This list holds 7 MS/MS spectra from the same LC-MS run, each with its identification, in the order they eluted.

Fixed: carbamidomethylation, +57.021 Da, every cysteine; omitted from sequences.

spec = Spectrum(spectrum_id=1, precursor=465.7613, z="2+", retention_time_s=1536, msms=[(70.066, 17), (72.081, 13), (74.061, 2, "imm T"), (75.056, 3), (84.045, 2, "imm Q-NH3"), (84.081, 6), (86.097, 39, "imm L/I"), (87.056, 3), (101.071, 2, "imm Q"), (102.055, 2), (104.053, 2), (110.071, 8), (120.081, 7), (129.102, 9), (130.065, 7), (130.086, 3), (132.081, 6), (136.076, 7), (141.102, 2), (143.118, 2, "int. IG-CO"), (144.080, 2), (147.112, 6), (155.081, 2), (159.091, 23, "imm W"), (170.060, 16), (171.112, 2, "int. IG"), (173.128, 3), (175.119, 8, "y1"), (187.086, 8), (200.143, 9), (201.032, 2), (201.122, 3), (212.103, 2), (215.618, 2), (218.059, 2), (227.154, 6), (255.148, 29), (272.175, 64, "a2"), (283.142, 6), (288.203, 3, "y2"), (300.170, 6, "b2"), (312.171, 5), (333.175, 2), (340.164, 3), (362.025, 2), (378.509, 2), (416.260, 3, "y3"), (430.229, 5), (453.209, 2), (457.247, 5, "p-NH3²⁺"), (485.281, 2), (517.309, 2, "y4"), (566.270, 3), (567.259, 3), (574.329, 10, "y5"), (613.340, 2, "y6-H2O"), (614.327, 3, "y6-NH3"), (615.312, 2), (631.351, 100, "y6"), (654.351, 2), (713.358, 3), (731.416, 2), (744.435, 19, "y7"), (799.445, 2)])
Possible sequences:
1. WIGGTQLR	99%
Mods: none
Calculated monoisotopic mass: 929.5083 Da
Precursor error: -0.3 ppm
Bond coverage: 7 of 7
Residues whose order the peaks leave open: none

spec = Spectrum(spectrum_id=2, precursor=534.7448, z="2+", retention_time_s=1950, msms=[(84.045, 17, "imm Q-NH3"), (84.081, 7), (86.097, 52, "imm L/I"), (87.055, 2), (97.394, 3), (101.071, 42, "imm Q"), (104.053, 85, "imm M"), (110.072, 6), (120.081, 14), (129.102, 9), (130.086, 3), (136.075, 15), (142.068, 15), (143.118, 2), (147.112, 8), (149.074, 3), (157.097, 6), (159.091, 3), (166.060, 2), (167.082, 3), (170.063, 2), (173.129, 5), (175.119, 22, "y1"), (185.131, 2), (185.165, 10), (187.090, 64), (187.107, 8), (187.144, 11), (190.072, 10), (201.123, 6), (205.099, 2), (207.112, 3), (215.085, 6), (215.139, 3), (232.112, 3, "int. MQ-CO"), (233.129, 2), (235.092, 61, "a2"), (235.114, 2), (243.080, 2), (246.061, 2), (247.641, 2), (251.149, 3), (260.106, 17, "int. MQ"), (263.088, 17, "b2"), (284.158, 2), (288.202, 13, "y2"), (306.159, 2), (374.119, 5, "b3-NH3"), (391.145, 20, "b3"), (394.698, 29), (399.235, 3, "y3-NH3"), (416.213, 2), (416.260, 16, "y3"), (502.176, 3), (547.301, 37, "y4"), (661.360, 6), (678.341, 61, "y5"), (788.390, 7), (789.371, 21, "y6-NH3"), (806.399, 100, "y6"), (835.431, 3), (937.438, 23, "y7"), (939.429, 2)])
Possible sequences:
1. MMQMMQLR	99%
Mods: none
Calculated monoisotopic mass: 1067.4748 Da
Precursor error: +0.2 ppm
Bond coverage: 7 of 7
Residues whose order the peaks leave open: none

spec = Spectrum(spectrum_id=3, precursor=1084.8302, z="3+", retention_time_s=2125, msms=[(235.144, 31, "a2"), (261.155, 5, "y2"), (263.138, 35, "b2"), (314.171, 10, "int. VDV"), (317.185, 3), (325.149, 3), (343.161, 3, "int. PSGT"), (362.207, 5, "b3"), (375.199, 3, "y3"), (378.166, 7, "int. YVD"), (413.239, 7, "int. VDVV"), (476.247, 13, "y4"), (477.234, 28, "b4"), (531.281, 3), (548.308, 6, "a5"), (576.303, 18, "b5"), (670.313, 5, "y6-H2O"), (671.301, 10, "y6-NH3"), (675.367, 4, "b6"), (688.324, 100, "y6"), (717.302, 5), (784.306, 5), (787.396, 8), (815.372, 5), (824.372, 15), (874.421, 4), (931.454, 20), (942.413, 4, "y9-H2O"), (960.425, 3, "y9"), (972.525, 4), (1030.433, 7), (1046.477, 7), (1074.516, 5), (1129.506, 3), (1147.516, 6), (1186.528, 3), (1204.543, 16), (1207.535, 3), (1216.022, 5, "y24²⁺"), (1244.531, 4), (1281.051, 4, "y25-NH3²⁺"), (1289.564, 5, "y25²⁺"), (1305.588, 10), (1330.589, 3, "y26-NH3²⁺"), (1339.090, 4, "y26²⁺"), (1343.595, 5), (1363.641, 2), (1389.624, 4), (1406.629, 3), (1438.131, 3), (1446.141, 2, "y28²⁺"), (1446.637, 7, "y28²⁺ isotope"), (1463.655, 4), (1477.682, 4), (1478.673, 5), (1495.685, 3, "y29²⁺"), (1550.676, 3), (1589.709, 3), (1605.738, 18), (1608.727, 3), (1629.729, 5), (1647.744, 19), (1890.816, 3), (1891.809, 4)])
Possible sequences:
1. VYVDVVFNHM[Oxidation]SANQPSGTTGTAGSQPDTNNK	85%
Mods: oxidation on M10
Calculated monoisotopic mass: 3251.4789 Da
Precursor error: -3.1 ppm
Bond coverage: 11 of 30
Residues whose order the peaks leave open: V1-Y2, N8-A22, G23-Q25, P26-D27, N30-K31

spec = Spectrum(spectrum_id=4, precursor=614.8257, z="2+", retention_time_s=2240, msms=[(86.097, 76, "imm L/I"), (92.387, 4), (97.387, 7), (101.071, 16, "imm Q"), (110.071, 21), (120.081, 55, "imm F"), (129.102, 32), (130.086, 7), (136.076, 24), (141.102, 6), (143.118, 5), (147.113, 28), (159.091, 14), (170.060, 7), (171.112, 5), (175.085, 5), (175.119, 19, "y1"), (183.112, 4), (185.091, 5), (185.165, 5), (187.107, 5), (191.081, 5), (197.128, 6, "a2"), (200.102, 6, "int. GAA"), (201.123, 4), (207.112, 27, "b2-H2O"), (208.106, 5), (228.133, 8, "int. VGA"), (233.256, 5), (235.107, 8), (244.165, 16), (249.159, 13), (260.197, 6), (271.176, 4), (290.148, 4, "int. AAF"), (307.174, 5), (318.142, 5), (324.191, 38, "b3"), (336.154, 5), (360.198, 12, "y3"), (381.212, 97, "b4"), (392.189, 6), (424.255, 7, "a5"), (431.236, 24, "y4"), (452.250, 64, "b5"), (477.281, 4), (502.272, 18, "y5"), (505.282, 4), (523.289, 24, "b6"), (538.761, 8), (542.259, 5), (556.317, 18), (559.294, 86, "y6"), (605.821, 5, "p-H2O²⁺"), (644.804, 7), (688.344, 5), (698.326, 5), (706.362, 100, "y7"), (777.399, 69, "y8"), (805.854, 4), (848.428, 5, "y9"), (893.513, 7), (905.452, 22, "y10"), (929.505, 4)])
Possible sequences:
1. [Gln->pyro-Glu]-QIVGAAFGAAGQR	99%
Mods: cyclisation to pyroglutamate on the N-terminus
Calculated monoisotopic mass: 1227.6360 Da
Precursor error: +0.7 ppm
Bond coverage: 9 of 12
Residues whose order the peaks leave open: Q1-V3, G11-Q12

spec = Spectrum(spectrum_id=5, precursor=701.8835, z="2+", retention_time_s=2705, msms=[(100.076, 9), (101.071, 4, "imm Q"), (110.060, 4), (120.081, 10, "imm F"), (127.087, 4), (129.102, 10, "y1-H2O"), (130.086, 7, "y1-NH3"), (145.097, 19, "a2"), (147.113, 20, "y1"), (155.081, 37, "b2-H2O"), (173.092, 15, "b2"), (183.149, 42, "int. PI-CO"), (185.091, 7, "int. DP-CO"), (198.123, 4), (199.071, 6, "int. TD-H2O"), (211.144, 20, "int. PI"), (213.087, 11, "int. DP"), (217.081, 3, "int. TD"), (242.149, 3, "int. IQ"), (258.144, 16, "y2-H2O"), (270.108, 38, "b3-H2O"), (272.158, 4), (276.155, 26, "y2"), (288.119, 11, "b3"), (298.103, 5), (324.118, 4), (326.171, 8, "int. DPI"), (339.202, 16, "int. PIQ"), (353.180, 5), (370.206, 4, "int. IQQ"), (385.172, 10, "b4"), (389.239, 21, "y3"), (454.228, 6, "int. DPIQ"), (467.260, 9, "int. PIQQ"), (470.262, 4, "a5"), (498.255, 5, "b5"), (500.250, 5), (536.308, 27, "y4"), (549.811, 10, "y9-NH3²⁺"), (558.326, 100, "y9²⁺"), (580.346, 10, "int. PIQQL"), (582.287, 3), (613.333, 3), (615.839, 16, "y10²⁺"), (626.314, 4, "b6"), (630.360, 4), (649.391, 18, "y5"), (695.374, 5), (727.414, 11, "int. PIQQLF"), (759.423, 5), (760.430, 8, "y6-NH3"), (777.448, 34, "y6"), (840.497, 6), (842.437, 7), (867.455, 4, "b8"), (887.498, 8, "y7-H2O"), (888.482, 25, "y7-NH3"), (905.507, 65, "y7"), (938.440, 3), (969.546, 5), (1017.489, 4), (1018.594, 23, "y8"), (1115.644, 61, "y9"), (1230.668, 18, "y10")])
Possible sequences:
1. ATDPIQQLFLEK	99%
Mods: none
Calculated monoisotopic mass: 1401.7504 Da
Precursor error: +1.5 ppm
Bond coverage: 10 of 11
Residues whose order the peaks leave open: A1-T2

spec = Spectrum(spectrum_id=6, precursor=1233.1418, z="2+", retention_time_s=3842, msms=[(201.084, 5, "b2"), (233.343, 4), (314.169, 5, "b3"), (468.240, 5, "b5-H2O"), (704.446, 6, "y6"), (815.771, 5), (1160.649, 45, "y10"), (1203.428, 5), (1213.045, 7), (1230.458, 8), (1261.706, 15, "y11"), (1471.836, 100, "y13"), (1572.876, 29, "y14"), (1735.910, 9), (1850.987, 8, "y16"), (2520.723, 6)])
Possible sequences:
1. AELATEDYTPLTPVMEGFVILR	90%
Mods: none
Calculated monoisotopic mass: 2464.2560 Da
Precursor error: +5.3 ppm
Bond coverage: 8 of 21
Residues whose order the peaks leave open: A1-E2, A4-E6, D7-Y8, P10-L11, P13-E16, G17-R22

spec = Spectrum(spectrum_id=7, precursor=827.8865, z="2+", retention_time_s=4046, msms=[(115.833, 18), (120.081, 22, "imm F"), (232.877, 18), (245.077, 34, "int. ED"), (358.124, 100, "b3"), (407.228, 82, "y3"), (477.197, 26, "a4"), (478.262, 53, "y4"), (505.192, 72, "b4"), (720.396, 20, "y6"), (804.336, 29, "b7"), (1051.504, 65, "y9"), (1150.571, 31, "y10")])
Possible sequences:
1. [Acetyl]-AEDFVEAMLEAPYK	99%
Mods: acetylation on the N-terminus
Calculated monoisotopic mass: 1653.7596 Da
Precursor error: -0.7 ppm
Bond coverage: 7 of 13
Residues whose order the peaks leave open: A1-D3, E6-A7, L9-E10, P12-K14

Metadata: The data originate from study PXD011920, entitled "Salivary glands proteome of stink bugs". Recorded for this sample: material: salivary glands (mature females); extract: soluble protein, trypsin digest. The proteins were cleaved with trypsin. MS used: Q Exactive Plus.